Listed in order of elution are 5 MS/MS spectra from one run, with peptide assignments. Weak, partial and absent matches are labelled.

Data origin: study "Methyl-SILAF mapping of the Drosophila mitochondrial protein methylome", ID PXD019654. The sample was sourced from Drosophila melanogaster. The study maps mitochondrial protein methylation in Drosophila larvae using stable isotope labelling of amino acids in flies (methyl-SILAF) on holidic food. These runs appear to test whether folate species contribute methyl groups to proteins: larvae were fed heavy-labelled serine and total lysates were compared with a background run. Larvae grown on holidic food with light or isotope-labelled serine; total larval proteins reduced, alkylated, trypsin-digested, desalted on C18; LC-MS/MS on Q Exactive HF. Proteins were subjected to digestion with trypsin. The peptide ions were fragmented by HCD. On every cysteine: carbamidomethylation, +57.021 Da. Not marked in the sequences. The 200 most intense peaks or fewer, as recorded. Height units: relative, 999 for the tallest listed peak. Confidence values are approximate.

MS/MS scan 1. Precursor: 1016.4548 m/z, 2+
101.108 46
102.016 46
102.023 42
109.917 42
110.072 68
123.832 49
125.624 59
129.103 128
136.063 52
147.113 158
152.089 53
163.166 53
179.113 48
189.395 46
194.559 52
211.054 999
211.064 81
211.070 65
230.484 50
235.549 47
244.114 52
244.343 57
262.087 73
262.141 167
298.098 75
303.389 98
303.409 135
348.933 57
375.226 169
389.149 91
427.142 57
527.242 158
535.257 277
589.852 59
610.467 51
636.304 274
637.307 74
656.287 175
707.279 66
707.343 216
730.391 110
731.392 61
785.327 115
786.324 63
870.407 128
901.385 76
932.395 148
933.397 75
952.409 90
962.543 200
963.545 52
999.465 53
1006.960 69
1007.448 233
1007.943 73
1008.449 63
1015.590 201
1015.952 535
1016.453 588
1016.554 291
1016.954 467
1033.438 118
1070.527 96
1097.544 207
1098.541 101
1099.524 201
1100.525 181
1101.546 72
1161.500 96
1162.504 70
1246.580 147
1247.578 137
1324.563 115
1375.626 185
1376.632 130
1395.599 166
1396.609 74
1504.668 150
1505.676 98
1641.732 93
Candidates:
1) KTCHEEFTQYATCLDK at M+1: firm
Fragment annotation: 147.113 = y1 +K; 262.141 = y2 +D; 375.226 = y3 +L; 535.257 = y4 +C; 636.304 = y5 +T; 707.343 = y6 +A; 870.407 = y7 +Y; 1099.524 = y9 +TQ; 1246.580 = y10 +F; 1375.626 = y11 +E; 1504.668 = y12 +E; 1641.732 = y13 +H; 901.385 = y14++ +C; 527.242 = b4; 656.287 = b5 +E; 785.327 = b6 +E; 932.395 = b7 +F; 1033.438 = b8 +T; 1161.500 = b9 +Q; 1324.563 = b10 +Y; 1395.599 = b11 +A; 129.103 = y1-H2O; 101.108 = a1; 1006.960 = precursor-H2O++; 1007.448 = precursor-NH3++; 1015.952 = precursor++; 262.087 = internal TC; 298.098 = internal CH; 389.149 = internal CLD; 427.142 = internal CHE; 110.072 = immonium H; 637.307 = y5 iso1; 786.324 = b6 iso1; 933.397 = b7 iso1; 1007.943 = precursor-NH3++ iso1; 1008.449 = precursor-NH3++ iso2; 1016.453 = precursor++ iso1; 1016.954 = precursor++ iso2; 1100.525 = y9 iso1; 1162.504 = b9 iso1; 1247.578 = y10 iso1; 1376.632 = y11 iso1; 1396.609 = b11 iso1; 1505.676 = y12 iso1

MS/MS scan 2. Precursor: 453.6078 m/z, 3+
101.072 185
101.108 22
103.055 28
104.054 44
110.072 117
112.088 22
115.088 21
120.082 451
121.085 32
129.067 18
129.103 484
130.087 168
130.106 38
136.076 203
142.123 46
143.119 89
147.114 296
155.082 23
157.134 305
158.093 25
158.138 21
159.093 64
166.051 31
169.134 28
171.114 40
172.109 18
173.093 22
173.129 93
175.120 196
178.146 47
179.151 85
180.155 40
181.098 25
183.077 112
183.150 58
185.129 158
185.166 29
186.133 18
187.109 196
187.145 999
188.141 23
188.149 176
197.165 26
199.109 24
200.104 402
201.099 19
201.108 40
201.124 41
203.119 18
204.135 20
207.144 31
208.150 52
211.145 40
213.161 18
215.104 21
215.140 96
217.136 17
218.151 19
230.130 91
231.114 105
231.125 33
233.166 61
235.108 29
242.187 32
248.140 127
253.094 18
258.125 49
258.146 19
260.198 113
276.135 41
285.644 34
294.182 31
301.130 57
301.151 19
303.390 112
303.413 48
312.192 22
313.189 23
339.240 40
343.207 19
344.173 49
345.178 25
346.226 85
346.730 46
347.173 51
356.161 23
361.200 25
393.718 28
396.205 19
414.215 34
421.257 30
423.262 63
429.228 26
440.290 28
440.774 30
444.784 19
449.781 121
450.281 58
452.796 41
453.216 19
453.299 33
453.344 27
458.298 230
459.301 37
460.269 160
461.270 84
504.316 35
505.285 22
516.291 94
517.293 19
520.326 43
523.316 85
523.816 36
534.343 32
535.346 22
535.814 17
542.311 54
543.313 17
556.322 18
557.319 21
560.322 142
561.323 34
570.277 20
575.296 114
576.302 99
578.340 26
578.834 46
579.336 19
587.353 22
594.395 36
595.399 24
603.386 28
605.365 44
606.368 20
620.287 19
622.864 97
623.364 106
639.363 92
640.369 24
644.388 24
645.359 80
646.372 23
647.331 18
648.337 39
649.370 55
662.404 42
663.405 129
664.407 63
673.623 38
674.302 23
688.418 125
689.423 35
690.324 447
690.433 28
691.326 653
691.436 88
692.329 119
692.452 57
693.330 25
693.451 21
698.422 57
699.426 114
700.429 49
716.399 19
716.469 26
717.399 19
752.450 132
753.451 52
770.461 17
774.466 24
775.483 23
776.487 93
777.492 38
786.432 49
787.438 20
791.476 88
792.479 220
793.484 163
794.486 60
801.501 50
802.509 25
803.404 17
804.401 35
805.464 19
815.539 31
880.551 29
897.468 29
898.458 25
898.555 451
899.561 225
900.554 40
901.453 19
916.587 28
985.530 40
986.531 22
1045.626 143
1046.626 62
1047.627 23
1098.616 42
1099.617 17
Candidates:
1) IAQFPIKHYIK at M+1: firm
Species: Drosophila melanogaster
Fragment annotation: 147.114 = y1 +K; 260.198 = y2 +I; 423.262 = y3 +Y; 560.322 = y4 +H; 688.418 = y5 +K; 801.501 = y6 +I; 898.555 = y7 +P; 449.781 = y7++; 1045.626 = y8 +F; 523.316 = y8++; 622.864 = y10++ +AQ; 185.129 = b2 +IA; 313.189 = b3 +Q; 1098.616 = b9; 129.103 = y1-H2O; 130.087 = y1-NH3; 242.187 = y2-H2O; 542.311 = y4-H2O; 578.834 = y9-NH3++; 157.134 = a2; 339.240 = internal PIK; 347.173 = internal AQF; 414.215 = internal HYI; 429.228 = internal KHY; 639.363 = internal PIKHY; 752.450 = internal PIKHYI; 101.072 = immonium Q; 101.108 = immonium K; 110.072 = immonium H; 120.082 = immonium F; 136.076 = immonium Y; 121.085 = immonium F iso1; 130.106 = y1-H2O iso1; 158.138 = a2 iso1; 186.133 = b2 iso1; 450.281 = y7++ iso1; 523.816 = y8++ iso1; 543.313 = y4-H2O iso1; 561.323 = y4 iso1; 579.336 = y9-NH3++ iso1; 623.364 = y10++ iso1; 640.369 = internal PIKHY iso1; 689.423 = y5 iso1; 690.433 = y5 iso2; 753.451 = internal PIKHYI iso1; 802.509 = y6 iso1; 899.561 = y7 iso1; 1046.626 = y8 iso1; 1047.627 = y8 iso2; 1099.617 = b9 iso1

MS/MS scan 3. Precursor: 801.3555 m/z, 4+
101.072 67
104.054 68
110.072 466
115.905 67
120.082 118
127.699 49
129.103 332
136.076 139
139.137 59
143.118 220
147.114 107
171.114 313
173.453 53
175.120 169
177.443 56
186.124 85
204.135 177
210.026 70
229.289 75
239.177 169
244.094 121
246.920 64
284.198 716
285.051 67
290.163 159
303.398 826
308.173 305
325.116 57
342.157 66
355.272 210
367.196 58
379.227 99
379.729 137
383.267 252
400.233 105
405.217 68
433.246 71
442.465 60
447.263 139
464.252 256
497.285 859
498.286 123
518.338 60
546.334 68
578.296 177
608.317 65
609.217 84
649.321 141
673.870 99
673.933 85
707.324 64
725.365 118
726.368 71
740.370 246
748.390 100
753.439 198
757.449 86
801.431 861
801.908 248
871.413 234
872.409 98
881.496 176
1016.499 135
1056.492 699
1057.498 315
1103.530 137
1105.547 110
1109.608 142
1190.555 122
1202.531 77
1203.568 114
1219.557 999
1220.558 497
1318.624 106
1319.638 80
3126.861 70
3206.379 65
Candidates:
1) GLHGFHVHEFGDNTNGCMSSGPHFNPYGK at M+2: tentative
2) GLHGFHVHEFGDNTN(deam)GCMSSGPHFNPYGK at M+1: tentative
3) GLHGFHVHEFGDN(deam)TNGCMSSGPHFNPYGK at M+1: speculative
Species: Drosophila melanogaster
Fragment annotation for the leading candidate: 147.114 = y1 +K; 204.135 = y2 +G; 367.196 = y3 +Y; 464.252 = y4 +P; 578.296 = y5 +N; 725.365 = y6 +F; 1016.499 = y9 +GPH; 1103.530 = y10 +S; 1190.555 = y11 +S; 171.114 = b2 +GL; 308.173 = b3 +H; 649.321 = b6 +GFH; 748.390 = b7 +V; 129.103 = y1-H2O; 186.124 = y2-H2O; 290.163 = b3-H2O; 143.118 = a2; 342.157 = internal HGF; 104.054 = immonium M; 110.072 = immonium H; 120.082 = immonium F; 136.076 = immonium Y; 726.368 = y6 iso1

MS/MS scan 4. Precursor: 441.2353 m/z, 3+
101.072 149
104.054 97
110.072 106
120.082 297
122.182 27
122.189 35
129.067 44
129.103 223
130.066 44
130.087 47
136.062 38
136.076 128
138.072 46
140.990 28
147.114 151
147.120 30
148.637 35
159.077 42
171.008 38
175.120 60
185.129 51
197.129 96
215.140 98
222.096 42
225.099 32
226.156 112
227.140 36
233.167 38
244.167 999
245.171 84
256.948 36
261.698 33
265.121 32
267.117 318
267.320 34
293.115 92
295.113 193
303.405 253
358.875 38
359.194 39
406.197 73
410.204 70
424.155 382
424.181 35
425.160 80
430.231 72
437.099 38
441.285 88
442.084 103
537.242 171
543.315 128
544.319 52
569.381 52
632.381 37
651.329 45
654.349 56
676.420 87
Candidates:
1) MYELIQIADPK at M+1: firm
Species: Drosophila melanogaster
Fragment annotation: 147.114 = y1 +K; 244.167 = y2 +P; 359.194 = y3 +D; 430.231 = y4 +A; 543.315 = y5 +I; 295.113 = b2 +MY; 424.155 = b3 +E; 537.242 = b4 +L; 129.103 = y1-H2O; 130.087 = y1-NH3; 226.156 = y2-H2O; 227.140 = y2-NH3; 654.349 = y6-NH3; 267.117 = a2; 185.129 = internal IA; 265.121 = internal YE-CO; 293.115 = internal YE; 406.197 = internal YEL; 101.072 = immonium Q; 104.054 = immonium M; 136.076 = immonium Y; 245.171 = y2 iso1; 425.160 = b3 iso1; 544.319 = y5 iso1

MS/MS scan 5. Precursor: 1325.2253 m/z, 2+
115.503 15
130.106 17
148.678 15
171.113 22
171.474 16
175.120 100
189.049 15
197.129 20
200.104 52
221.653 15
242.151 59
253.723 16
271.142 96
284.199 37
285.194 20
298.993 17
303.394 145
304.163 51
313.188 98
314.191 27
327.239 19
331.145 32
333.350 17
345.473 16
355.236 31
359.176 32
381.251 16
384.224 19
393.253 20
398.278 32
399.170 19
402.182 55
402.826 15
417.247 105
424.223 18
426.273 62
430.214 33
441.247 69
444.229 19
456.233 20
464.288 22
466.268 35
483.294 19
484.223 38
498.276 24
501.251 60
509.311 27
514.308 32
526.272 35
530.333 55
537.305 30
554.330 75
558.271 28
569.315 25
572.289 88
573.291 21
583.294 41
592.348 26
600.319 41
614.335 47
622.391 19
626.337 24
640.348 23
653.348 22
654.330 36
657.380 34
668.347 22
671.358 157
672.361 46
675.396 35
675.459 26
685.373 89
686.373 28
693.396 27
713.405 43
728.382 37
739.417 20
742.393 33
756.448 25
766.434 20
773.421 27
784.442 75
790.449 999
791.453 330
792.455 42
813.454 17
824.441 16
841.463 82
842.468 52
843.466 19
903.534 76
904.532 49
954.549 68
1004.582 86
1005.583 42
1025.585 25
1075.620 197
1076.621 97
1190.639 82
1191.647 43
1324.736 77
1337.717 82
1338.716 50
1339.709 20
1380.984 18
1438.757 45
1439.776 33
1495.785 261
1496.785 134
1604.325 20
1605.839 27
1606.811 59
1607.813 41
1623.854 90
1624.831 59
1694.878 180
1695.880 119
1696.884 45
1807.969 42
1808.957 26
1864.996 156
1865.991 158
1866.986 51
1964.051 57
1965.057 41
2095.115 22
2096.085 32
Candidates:
1) IGIAAQMVGLAQGTFDATIPYLLER at M+1: firm
Fragment annotation: 175.120 = y1 +R; 304.163 = y2 +E; 417.247 = y3 +L; 530.333 = y4 +L; 693.396 = y5 +Y; 790.449 = y6 +P; 903.534 = y7 +I; 1004.582 = y8 +T; 1075.620 = y9 +A; 1190.639 = y10 +D; 1337.717 = y11 +F; 1438.757 = y12 +T; 1495.785 = y13 +G; 1623.854 = y14 +Q; 1694.878 = y15 +A; 1807.969 = y16 +L; 1864.996 = y17 +G; 1964.051 = y18 +V; 2095.115 = y19 +M; 171.113 = b2 +IG; 284.199 = b3 +I; 355.236 = b4 +A; 426.273 = b5 +A; 554.330 = b6 +Q; 685.373 = b7 +M; 784.442 = b8 +V; 841.463 = b9 +G; 954.549 = b10 +L; 1025.585 = b11 +A; 773.421 = y6-NH3; 1605.839 = y14-H2O; 1606.811 = y14-NH3; 537.305 = b6-NH3; 668.347 = b7-NH3; 766.434 = b8-H2O; 824.441 = b9-NH3; 327.239 = a4; 398.278 = a5; 657.380 = a7; 756.448 = a8; 200.104 = internal AQ; 242.151 = internal GIA; 271.142 = internal AAQ; 313.188 = internal LAQ; 331.145 = internal AQM; 359.176 = internal QMV; 384.224 = internal IAAQ; 402.182 = internal AAQM; 430.214 = internal AQMV; 314.191 = internal LAQ iso1; 686.373 = b7 iso1; 791.453 = y6 iso1; 792.455 = y6 iso2; 842.468 = b9 iso1; 843.466 = b9 iso2; 904.532 = y7 iso1; 1005.583 = y8 iso1; 1076.621 = y9 iso1; 1191.647 = y10 iso1; 1338.716 = y11 iso1; 1339.709 = y11 iso2; 1496.785 = y13 iso1; 1607.813 = y14-NH3 iso1; 1695.880 = y15 iso1; 1696.884 = y15 iso2; 1865.991 = y17 iso1; 1866.986 = y17 iso2; 1965.057 = y18 iso1